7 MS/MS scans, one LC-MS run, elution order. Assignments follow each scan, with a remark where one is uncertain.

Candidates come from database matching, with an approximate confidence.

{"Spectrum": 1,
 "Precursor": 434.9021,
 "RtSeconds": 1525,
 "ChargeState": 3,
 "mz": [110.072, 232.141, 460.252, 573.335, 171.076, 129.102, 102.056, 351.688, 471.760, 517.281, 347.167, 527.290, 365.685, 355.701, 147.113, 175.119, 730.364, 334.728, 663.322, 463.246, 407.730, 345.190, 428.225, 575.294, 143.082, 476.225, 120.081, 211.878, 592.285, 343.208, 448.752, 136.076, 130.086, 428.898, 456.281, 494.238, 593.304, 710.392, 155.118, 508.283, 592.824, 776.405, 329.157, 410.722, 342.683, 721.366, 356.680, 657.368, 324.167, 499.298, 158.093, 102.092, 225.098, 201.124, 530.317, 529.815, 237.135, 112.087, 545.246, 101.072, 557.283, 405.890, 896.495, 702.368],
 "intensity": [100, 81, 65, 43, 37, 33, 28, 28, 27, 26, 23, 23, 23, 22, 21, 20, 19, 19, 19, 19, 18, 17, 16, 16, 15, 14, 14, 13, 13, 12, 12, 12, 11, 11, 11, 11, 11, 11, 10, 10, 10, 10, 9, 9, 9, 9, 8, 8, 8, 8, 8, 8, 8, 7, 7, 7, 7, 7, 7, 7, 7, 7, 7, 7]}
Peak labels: imm(H) (110.072) | y2 (232.141) | y4 (460.252) | y5 (573.335) | b2 (171.076) | y9(2+) (517.281) | y3 (347.167) | b7(2+) (365.685) | y6(2+) (355.701) | y1 (175.119) | b7 (730.364) | y9(3+) (345.190) | b6-H2O (575.294) | a2 (143.082) | b5-H2O (476.225) | y8(2+) (448.752) | precursor-H2O(3+) (428.898) | b5 (494.238) | b6 (593.304) | y6 (710.392) | y3-H2O (329.157) | b7-H2O(2+) (356.680) | internal VHS (324.167) | y1-NH3 (158.093) | internal HS (225.098) | internal VH (237.135) | imm(R-NH3) (112.087) | y8 (896.495) | a7 (702.368)
Sequences that fit:
* [Delta:H(2)C(2)]-SGVHSVHIIDGR: 0.90
Modified residues: an acetaldehyde adduct on the N-terminus
Bonds covered: 10 of 11
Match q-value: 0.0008
Protein's organism: Cupriavidus necator

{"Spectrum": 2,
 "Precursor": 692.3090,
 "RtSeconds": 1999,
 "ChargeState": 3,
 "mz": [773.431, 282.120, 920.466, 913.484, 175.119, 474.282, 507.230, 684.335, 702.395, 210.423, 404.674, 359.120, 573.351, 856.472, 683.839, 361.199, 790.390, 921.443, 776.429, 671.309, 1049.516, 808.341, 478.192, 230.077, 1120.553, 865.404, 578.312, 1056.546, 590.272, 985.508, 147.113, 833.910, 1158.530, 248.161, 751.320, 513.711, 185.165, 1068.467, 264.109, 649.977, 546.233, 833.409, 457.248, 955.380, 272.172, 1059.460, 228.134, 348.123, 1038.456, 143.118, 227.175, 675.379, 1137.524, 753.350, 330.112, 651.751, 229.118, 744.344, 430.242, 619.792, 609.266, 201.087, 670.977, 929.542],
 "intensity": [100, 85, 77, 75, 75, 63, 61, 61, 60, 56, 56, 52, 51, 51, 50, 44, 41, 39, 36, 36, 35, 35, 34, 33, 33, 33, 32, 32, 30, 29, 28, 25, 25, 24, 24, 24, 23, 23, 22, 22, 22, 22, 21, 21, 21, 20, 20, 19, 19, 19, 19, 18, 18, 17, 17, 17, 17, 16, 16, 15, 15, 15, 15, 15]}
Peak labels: y6 (773.431) | b3 (282.120) | y7 (920.466) | y1 (175.119) | y3 (474.282) | b6 (507.230) | y5 (702.395) | y4 (573.351) | y7-CH4SO (856.472) | y2 (361.199) | precursor-CH4SO(3+) iso1 (671.309) | y8 (1049.516) | b10(2+) (478.192) | y9 (1120.553) | y9-CH4SO (1056.546) | y8-CH4SO (985.508) | b11(2+) (513.711) | b3-H2O (264.109) | b10 (955.380) | internal AEM[Oxidation] (348.123) | internal AEM[Oxidation]-H2O (330.112) | b13(2+) (651.751) | precursor-CH4SO(3+) (670.977)
Sequences that fit:
* SGHPGAPM[Dioxidation]GMAEM[Oxidation]AEVLWR: 0.45
* SGHPGAPMGM[Dioxidation]AEM[Oxidation]AEVLWR: 0.45
The peaks do not settle the modification site.
Protein's organism: Cupriavidus necator

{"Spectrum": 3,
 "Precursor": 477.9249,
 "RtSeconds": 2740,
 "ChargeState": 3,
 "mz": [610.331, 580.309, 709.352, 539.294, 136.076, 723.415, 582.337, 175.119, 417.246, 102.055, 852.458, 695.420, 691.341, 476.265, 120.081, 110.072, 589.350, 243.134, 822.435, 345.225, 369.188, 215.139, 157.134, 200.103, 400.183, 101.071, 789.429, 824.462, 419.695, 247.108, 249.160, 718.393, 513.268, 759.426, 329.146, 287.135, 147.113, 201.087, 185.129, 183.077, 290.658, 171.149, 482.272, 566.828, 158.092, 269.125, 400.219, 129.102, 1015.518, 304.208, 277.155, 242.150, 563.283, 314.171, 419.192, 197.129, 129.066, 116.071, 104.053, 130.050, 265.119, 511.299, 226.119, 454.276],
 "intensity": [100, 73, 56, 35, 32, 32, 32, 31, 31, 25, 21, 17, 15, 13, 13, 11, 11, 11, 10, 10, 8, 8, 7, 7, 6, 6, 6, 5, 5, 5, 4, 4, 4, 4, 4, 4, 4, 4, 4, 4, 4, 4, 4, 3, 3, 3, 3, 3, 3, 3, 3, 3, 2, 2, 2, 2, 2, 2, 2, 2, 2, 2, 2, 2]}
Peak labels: b6 (610.331) | y4 (580.309) | y5 (709.352) | b5 (539.294) | imm(Y) (136.076) | b7 (723.415) | a6 (582.337) | y1 (175.119) | y3 (417.246) | imm(E) (102.055) | b8 (852.458) | a7 (695.420) | y5-H2O (691.341) | internal EI (243.134) | y6 (822.435) | b3 (369.188) | internal EI-CO (215.139) | internal AL-CO (157.134) | internal GA-CO (101.071) | a8 (824.462) | internal YL-CO (249.160) | y2-NH3 (287.135) | internal AL (185.129) | y4(2+) (290.658) | b4 (482.272) | y1-NH3 (158.092) | y3-NH3 (400.219) | b9 (1015.518) | internal YL (277.155) | internal IGA (242.150) | y4-NH3 (563.283) | internal ALE (314.171) | internal GA (129.066) | a5 (511.299) | a4 (454.276)
Sequences that fit:
* [Delta:H(2)C(2)]-RGEIGALEYLER: 0.70

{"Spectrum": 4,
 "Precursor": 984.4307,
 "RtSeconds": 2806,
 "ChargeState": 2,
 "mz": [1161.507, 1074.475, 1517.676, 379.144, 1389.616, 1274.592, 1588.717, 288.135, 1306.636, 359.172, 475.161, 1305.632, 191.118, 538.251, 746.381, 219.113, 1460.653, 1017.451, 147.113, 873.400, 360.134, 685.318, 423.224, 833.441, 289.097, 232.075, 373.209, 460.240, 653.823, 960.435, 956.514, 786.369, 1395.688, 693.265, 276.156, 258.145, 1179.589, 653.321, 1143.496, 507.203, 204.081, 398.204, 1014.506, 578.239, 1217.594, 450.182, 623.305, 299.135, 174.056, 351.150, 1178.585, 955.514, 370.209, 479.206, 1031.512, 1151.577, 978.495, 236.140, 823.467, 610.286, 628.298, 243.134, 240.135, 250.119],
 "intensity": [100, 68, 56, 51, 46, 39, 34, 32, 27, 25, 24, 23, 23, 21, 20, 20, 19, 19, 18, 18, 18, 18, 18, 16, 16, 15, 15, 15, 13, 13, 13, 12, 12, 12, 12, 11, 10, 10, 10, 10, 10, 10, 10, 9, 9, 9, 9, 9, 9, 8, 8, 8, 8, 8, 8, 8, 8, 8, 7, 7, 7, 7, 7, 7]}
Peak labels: y11 (1161.507) | y10 (1074.475) | y15 (1517.676) | b3 (379.144) | y13 (1389.616) | y12 (1274.592) | y16 (1588.717) | a2 (191.118) | y4 (538.251) | b2 (219.113) | y14 (1460.653) | y9 (1017.451) | y1 (147.113) | y7 (873.400) | internal C[Carbamidomethyl]AGA (360.134) | y5 (685.318) | y3 (423.224) | internal C[Carbamidomethyl]AG (289.097) | internal C[Carbamidomethyl]A (232.075) | y8 (960.435) | y6 (786.369) | b7 (693.265) | y2 (276.156) | y2-H2O (258.145) | y11-H2O (1143.496) | b5 (507.203) | internal C[Carbamidomethyl]A-CO (204.081) | b6 (578.239) | b4 (450.182) | a3 (351.150) | a5 (479.206)
Sequences that fit:
* AFC[Carbamidomethyl]AGADLSGGSSTFDFEK with an M+1 precursor: 0.99
Modified residues: carbamidomethylation on C3
Bonds covered: 17 of 18
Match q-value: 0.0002
Protein's organism: Cupriavidus necator

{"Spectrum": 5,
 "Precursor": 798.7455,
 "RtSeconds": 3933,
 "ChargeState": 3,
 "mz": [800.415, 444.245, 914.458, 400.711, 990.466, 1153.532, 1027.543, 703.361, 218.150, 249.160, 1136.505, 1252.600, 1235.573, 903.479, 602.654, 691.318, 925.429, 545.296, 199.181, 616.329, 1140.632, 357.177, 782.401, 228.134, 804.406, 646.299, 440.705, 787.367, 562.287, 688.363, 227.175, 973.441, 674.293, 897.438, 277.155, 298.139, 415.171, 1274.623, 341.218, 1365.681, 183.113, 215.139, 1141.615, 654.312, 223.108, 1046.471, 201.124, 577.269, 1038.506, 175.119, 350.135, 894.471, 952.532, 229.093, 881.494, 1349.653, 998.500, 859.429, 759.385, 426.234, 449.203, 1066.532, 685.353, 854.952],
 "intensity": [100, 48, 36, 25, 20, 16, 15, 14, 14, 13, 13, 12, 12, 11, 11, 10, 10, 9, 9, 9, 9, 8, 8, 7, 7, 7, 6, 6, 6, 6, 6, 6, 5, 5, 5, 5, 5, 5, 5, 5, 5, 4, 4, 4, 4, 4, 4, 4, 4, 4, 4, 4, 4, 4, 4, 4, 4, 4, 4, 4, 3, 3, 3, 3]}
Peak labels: y8 (800.415) | y4 (444.245) | y9 (914.458) | y8(2+) (400.711) | b8 (990.466) | b9 (1153.532) | y10 (1027.543) | y7 (703.361) | y2 (218.150) | a2 (249.160) | b9-NH3 (1136.505) | b10 (1252.600) | b10-NH3 (1235.573) | b5 (691.318) | y5 (545.296) | internal LL-CO (199.181) | y6 (616.329) | y11 (1140.632) | internal PSAT (357.177) | y8-H2O (782.401) | internal LN (228.134) | b6 (804.406) | internal LL (227.175) | b8-NH3 (973.441) | b5-NH3 (674.293) | y9-NH3 (897.438) | b2 (277.155) | internal PEA (298.139) | internal NNW (415.171) | internal LLN (341.218) | b11 (1365.681) | y2-NH3 (201.124) | internal ADY (350.135) | internal NN (229.093) | y4-H2O (426.234) | internal ADYV (449.203) | y7-H2O (685.353)
Sequences that fit:
* YLNNWIADYVLLNPSATPEAK with an M+2 precursor: 0.50
* YLNNWIADYVLINPSATPEAK with an M+2 precursor: 0.50
The I/L forms fit the peaks equally well.

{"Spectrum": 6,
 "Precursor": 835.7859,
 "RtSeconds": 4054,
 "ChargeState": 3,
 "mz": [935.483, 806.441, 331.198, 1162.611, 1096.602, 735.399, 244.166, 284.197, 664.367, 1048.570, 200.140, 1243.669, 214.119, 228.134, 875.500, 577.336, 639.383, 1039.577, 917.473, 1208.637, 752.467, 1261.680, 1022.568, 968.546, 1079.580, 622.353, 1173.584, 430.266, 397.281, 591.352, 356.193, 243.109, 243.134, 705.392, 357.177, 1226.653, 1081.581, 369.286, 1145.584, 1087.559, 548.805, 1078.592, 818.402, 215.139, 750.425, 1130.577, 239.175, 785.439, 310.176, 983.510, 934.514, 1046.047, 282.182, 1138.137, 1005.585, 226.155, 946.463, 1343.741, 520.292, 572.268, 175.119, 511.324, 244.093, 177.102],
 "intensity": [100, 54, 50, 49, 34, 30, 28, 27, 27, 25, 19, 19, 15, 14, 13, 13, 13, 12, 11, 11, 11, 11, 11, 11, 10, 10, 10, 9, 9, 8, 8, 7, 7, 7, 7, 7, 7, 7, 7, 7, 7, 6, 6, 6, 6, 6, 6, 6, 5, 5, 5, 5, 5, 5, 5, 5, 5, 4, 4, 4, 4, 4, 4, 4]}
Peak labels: y9 (935.483) | y8 (806.441) | y3 (331.198) | y11 (1162.611) | b11 (1096.602) | y7 (735.399) | y2 (244.166) | b3 (284.197) | y6 (664.367) | y10 (1048.570) | internal IN-CO (200.140) | b12 (1243.669) | internal VN (214.119) | internal IN (228.134) | y5 (577.336) | b6 (639.383) | b10 (1039.577) | y9-H2O (917.473) | b7 (752.467) | y12 (1261.680) | b9 (968.546) | b11-NH3 (1079.580) | b6-NH3 (622.353) | y4 (430.266) | b4 (397.281) | internal INQ (356.193) | internal NQ (243.109) | internal IE (243.134) | internal NIE (357.177) | b12-NH3 (1226.653) | a4 (369.286) | y11-NH3 (1145.584) | b11-H2O (1078.592) | internal LT (215.139) | y2-H2O (226.155) | b5 (511.324) | internal DAG (244.093)
Sequences that fit:
* VALINQLTDAGFVNIEAASFVSPK with an M+1 precursor: 0.99
Modified residues: none
Bonds covered: 19 of 23
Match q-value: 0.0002
Protein's organism: Cupriavidus necator

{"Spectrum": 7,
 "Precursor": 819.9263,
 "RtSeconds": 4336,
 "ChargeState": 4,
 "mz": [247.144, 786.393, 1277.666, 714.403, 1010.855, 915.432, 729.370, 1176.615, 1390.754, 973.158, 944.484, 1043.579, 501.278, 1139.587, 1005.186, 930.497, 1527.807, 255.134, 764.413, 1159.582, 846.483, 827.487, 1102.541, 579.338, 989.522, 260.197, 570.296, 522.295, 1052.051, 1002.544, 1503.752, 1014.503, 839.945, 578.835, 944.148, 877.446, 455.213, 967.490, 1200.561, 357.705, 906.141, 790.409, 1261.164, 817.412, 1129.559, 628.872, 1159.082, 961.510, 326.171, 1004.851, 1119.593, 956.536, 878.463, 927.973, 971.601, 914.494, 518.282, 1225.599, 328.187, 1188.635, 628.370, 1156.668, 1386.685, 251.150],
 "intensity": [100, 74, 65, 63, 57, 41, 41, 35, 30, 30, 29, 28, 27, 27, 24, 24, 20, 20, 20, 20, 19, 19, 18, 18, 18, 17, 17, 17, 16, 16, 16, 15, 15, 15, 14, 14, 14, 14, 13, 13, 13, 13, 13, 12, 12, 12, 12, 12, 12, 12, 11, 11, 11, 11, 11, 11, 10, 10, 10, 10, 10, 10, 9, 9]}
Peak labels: b2 (247.144) | y11 (1277.666) | y6 (714.403) | y27(3+) (1010.855) | y10 (1176.615) | y12 (1390.754) | y26(3+) (973.158) | y25(3+) iso1 (944.484) | y13 (1527.807) | y13(2+) (764.413) | y10-NH3 (1159.582) | y7 (827.487) | y2 (260.197) | y17(2+) (1002.544) | y25(3+) (944.148) | internal PVEE (455.213) | y6(2+) (357.705) | y22(2+) (1261.164) | b22(3+) (817.412) | internal PVE (326.171) | y9 (1119.593) | y8 (956.536) | y4 (518.282) | b22(2+) (1225.599) | internal LH (251.150)
Sequences that fit:
* FVLSN[Deamidated]GHGSM[Oxidation]LIYSLLHLTGYELPVEELK: 0.90
Modified residues: deamidation on N5 and oxidation on M10
Bonds covered: 15 of 28
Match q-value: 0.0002
Protein's organism: Cupriavidus necator

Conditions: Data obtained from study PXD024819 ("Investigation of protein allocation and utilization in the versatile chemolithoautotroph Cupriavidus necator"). The sample comes from Cupriavidus necator H16. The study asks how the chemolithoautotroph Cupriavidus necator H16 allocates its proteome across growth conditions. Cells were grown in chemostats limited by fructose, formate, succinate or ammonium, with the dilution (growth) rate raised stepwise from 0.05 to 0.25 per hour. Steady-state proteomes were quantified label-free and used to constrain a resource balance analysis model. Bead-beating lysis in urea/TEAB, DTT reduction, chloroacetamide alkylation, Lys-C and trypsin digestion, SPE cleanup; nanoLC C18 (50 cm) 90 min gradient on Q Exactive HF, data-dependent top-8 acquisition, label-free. Recorded for this sample: strain: H16 (DSM 428); genome: GCA_000009285.2; material: whole cells; setting: chemostat steady state; medium: minimal medium, ammonium limitation (fructose carbon source); dilution rate: 0.25 per hour. The digestion used trypsin. Mass spectrometer Q Exactive HF, fragmentation HCD.